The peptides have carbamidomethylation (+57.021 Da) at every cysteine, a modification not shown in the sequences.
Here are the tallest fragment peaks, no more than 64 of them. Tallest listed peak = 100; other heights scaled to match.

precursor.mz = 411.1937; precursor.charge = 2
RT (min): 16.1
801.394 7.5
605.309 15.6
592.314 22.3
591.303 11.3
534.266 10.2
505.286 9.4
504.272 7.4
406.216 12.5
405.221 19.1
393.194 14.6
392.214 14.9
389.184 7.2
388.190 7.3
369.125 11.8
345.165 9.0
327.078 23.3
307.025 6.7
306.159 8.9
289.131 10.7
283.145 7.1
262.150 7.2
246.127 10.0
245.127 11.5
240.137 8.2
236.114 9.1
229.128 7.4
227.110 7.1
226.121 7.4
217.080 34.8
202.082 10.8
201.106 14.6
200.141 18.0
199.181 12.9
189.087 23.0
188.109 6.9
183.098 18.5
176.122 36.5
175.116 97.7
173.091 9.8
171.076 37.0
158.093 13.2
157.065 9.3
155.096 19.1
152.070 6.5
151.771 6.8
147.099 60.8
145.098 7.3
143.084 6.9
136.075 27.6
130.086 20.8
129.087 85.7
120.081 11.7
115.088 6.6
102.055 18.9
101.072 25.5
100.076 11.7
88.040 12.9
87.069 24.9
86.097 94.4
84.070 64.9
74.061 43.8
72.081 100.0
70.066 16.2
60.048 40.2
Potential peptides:
1. TDAEVMR 99%
Modified residues: none
Molecular formula: C32H56N10O13S
Share of listed intensity explained: 30%
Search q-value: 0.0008
Order taken from the database: T1-D2
Peak assignments:
801.394 7.5 = ?
605.309 15.6 = y5+
592.314 22.3 = ?
591.303 11.3 = ?
534.266 10.2 = y4+
505.286 9.4 = ?
504.272 7.4 = ?
406.216 12.5 = ?
405.221 19.1 = y3+
393.194 14.6 = ?
392.214 14.9 = ?
389.184 7.2 = ?
388.190 7.3 = ?
369.125 11.8 = ?
345.165 9.0 = ?
327.078 23.3 = ?
307.025 6.7 = ?
306.159 8.9 = y2+
289.131 10.7 = y2-NH3+
283.145 7.1 = ?
262.150 7.2 = ?
246.127 10.0 = ?
245.127 11.5 = ?
240.137 8.2 = ?
236.114 9.1 = ?
229.128 7.4 = ?
227.110 7.1 = ?
226.121 7.4 = ?
217.080 34.8 = b2+
202.082 10.8 = ?
201.106 14.6 = ?
200.141 18.0 = ?
199.181 12.9 = ?
189.087 23.0 = a2+
188.109 6.9 = ?
183.098 18.5 = ?
176.122 36.5 = ?
175.116 97.7 = y1+
173.091 9.8 = ?
171.076 37.0 = ?
158.093 13.2 = y1-NH3+
157.065 9.3 = ?
155.096 19.1 = ?
152.070 6.5 = ?
151.771 6.8 = ?
147.099 60.8 = ?
145.098 7.3 = ?
143.084 6.9 = ?
136.075 27.6 = ?
130.086 20.8 = ?
129.087 85.7 = ?
120.081 11.7 = ?
115.088 6.6 = ?
102.055 18.9 = immonium E
101.072 25.5 = ?
100.076 11.7 = ?
88.040 12.9 = immonium D
87.069 24.9 = ?
86.097 94.4 = ?
84.070 64.9 = ?
74.061 43.8 = a1+
72.081 100.0 = immonium V
70.066 16.2 = ?
60.048 40.2 = ?

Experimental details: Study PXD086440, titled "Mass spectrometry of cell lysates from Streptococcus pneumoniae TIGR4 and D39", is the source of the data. Species listed for the study: Streptococcus pneumoniae TIGR4 and Streptococcus pneumoniae D39. Sample conditions: strain: TIGR4; genotype: wild type; material: cell lysate; extract: size-exclusion fractions 4-5, >10 kDa, SDS-PAGE band. Digestion: trypsin. Instrument for these spectra: Q Exactive HF.